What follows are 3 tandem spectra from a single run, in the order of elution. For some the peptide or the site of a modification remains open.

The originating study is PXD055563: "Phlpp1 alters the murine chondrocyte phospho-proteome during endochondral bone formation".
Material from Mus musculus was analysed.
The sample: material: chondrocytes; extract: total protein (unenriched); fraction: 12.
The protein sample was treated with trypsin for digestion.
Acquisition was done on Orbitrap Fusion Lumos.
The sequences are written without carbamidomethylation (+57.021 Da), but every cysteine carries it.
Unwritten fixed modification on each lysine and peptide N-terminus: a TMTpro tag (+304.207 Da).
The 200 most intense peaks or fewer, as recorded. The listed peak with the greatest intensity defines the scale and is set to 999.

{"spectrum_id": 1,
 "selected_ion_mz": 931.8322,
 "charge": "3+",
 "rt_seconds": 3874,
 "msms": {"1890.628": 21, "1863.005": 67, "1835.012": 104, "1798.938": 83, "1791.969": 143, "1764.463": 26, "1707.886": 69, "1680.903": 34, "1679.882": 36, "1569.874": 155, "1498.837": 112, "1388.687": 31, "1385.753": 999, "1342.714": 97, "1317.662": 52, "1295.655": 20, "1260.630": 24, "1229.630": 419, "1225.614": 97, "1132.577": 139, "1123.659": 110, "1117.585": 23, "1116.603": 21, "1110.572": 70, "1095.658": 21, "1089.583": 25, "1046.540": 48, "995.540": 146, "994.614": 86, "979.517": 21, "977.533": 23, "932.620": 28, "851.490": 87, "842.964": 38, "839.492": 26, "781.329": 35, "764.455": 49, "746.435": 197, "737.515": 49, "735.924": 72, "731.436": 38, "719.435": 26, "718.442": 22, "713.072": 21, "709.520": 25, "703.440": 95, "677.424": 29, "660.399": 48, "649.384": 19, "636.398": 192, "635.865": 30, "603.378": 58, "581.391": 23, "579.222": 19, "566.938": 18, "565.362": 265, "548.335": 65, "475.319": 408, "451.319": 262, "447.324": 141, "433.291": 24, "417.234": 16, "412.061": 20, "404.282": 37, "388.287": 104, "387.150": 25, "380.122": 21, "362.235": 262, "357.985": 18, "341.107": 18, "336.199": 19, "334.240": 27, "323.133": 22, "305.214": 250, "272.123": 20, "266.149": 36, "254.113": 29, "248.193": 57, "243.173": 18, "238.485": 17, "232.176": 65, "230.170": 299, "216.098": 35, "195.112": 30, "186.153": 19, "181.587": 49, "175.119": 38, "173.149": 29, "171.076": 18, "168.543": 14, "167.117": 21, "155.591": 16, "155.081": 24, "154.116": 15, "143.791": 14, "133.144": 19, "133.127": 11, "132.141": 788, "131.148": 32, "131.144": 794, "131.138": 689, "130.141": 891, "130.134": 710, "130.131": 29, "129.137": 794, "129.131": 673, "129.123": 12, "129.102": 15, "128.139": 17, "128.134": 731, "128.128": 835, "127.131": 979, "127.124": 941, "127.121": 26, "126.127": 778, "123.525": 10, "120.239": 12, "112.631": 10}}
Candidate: KQEEFDIANN(+0.98)GSSQANK, almost certain, 99%
Chemical formula: C101[13C]21H196N26[15N]6O41
Theoretical neutral mass: 2792.4762 Da
Observed mass: 2792.475 Da
Order not shown by the fragments: G11-S12
Assigned peaks: 126.13 [reporter ion], 127.12 [reporter ion], 127.12 [reporter ion], 127.13 [reporter ion], 128.13 [reporter ion], 128.13 [reporter ion], 128.14 [reporter ion], 129.13 [reporter ion], 129.14 [reporter ion], 130.13 [reporter ion], 130.13 [reporter ion], 130.14 [reporter ion], 131.14 [reporter ion], 131.14 [reporter ion], 131.15 [reporter ion], 132.14 [reporter ion], 133.14 [reporter ion], 305.21 [tag ion], 387.15 [QEE internal], 433.29 [b2++], 451.32 [y1+], 548.34 [y2-NH3+], 565.36 [y2+], 635.87 [b5++], 636.40 [y3+], 709.52 [a1+], 737.52 [b1+], 764.46 [y4+], 851.49 [y5+], 977.53 [y7-H2O+], 994.61 [b3+], 995.54 [y7+], 1095.66 [a4+], 1110.57 [y8+], 1123.66 [b4+], 1295.66 [y10+], 1385.75 [b6+], 1498.84 [b7+], 1569.87 [b8+], 1798.94 [b10+]

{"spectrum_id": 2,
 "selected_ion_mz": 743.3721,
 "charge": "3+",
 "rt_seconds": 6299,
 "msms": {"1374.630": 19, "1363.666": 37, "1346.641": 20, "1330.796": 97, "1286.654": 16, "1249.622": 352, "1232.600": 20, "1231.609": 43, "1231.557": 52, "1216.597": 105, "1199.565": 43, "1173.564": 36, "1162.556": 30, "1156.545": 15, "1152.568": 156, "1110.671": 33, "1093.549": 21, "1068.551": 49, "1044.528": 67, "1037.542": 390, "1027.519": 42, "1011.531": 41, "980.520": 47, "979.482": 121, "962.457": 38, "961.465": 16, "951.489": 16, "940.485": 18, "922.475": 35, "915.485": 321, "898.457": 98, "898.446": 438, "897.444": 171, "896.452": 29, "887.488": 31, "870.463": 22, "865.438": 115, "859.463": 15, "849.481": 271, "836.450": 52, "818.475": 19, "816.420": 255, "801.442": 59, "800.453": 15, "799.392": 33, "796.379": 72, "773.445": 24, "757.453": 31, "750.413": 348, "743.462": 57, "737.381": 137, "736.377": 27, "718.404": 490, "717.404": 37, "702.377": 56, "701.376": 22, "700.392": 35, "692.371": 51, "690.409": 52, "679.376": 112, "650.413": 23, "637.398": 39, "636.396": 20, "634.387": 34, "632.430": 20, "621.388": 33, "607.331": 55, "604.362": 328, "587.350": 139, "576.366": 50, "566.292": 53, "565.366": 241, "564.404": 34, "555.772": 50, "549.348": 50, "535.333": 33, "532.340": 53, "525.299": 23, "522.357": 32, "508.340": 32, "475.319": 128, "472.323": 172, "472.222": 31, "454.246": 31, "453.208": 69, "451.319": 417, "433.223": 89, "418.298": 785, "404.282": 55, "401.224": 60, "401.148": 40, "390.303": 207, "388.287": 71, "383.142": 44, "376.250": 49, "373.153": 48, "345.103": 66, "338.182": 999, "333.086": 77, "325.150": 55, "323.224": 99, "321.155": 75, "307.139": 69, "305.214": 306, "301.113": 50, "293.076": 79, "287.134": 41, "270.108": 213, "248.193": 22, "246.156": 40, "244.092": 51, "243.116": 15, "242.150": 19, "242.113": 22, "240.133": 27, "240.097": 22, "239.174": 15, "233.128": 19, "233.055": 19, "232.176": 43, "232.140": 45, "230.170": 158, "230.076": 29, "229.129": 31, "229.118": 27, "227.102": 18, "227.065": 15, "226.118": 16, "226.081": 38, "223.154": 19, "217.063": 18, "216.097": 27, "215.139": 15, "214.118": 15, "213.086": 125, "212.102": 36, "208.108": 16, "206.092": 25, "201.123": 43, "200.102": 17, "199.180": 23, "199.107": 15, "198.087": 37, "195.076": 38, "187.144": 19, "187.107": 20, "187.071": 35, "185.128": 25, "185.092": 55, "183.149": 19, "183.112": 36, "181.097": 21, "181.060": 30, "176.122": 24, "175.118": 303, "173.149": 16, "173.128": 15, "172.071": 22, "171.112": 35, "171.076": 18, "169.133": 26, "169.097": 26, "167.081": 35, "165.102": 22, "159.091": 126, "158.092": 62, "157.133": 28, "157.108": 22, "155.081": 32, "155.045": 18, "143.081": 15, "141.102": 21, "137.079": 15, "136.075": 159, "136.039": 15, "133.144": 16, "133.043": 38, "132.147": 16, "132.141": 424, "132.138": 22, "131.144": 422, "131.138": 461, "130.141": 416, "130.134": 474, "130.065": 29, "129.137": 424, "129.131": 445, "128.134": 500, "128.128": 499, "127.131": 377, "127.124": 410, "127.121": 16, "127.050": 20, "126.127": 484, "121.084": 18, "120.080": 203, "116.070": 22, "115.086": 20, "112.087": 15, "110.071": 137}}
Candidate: IGENM(+15.99)NPDGMVALLDYR, almost certain, 99%
Chemical formula: C89[13C]7H155N23[15N]2O31S2
Theoretical neutral mass: 2227.0938 Da
Taxon: Mus musculus
Observed mass: 2227.094 Da
Order not shown by the fragments: none
Assigned peaks: 112.09 [imm. R-NH3], 126.13 [reporter ion], 127.12 [reporter ion], 127.12 [reporter ion], 127.13 [reporter ion], 128.13 [reporter ion], 128.13 [reporter ion], 129.13 [reporter ion], 129.14 [reporter ion], 130.13 [reporter ion], 130.14 [reporter ion], 131.14 [reporter ion], 131.14 [reporter ion], 132.14 [reporter ion], 132.14 [reporter ion], 132.15 [reporter ion], 133.14 [reporter ion], 136.08 [imm. Y], 137.08 [imm. Y 13C], 157.11 [y1-H2O+], 157.13 [AL-CO internal], 158.09 [y1-NH3+], 171.11 [VA internal], 175.12 [y1+], 176.12 [y1+ 13C], 185.09 [PD-CO internal], 185.13 [AL internal], 187.07 [GE internal], 201.12 [LD-CO internal], 212.10 [NP internal], 213.09 [PD internal], 216.10 [EN-CO internal], 226.08 [EN-H2O internal], 229.12 [LD internal], 244.09 [EN internal], 270.11 [PDG internal], 301.11 [GEN internal], 305.21 [tag ion], 321.16 [y2-NH3+], 338.18 [y2+], 390.30 [a1+], 401.15 [PDGM internal], 418.30 [b1+], 453.21 [y3+], 475.32 [b2+], 566.29 [y4+], 576.37 [a3+], 604.36 [b3+], 679.38 [y5+], 690.41 [a4+], 700.39 [b4-H2O+], 701.38 [b4-NH3+], 718.40 [b4+], 750.41 [y6+], 801.44 [b5-CH4SO+], 849.48 [y7+], 865.44 [b5+], 915.49 [b6-CH4SO+], 951.49 [a6+], 961.47 [b6-H2O+], 962.46 [b6-NH3+], 979.48 [b6+], 980.52 [y8+], 1037.54 [y9+], 1152.57 [y10+], 1231.56 [b9-NH3+], 1231.61 [y11-H2O+], 1249.62 [y11+], 1346.64 [y12-NH3+], 1363.67 [y12+]

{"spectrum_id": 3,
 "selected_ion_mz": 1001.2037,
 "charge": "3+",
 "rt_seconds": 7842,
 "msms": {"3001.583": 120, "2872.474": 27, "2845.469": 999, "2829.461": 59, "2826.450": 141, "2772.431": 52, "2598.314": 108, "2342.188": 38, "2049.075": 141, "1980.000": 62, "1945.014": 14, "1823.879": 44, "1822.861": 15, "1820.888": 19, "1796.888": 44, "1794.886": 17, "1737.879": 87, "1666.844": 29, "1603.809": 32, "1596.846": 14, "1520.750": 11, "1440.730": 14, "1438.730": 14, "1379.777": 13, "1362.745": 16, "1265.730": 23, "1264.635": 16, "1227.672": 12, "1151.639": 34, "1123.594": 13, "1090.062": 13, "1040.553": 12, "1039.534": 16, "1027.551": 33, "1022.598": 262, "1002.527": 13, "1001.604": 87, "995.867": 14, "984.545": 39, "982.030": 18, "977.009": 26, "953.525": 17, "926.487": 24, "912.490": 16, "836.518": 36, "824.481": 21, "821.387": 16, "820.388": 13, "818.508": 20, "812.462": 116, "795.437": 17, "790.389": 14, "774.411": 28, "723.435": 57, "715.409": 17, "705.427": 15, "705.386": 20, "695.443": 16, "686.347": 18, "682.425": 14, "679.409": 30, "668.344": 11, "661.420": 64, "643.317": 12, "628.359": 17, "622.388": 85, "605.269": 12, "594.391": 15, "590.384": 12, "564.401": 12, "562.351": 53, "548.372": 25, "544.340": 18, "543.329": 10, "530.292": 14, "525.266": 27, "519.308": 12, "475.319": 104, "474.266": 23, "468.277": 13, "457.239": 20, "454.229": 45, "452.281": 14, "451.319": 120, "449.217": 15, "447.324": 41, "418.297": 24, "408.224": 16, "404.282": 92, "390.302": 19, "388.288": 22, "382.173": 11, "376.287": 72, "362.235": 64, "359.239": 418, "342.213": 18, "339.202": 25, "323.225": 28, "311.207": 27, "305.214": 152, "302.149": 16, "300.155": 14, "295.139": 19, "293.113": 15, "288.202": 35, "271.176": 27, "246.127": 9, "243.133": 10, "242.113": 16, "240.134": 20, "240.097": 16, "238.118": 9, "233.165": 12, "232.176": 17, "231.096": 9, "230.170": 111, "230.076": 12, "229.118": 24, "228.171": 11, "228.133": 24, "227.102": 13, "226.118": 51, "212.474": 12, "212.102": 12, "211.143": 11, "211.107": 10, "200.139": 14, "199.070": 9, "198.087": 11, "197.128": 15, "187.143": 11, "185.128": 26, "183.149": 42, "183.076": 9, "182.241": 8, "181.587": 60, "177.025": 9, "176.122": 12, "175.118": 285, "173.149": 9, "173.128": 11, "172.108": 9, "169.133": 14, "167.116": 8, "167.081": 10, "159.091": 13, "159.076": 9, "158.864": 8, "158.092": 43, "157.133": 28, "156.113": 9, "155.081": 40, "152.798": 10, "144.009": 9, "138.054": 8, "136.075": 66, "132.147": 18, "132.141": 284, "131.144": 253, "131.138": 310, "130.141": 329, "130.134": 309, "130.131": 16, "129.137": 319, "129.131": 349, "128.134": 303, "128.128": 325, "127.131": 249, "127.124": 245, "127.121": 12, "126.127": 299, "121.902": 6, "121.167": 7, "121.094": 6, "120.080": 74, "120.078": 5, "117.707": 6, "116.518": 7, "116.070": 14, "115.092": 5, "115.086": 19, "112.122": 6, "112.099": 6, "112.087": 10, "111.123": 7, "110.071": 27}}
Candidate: unassigned
Observed mass: 3000.589 Da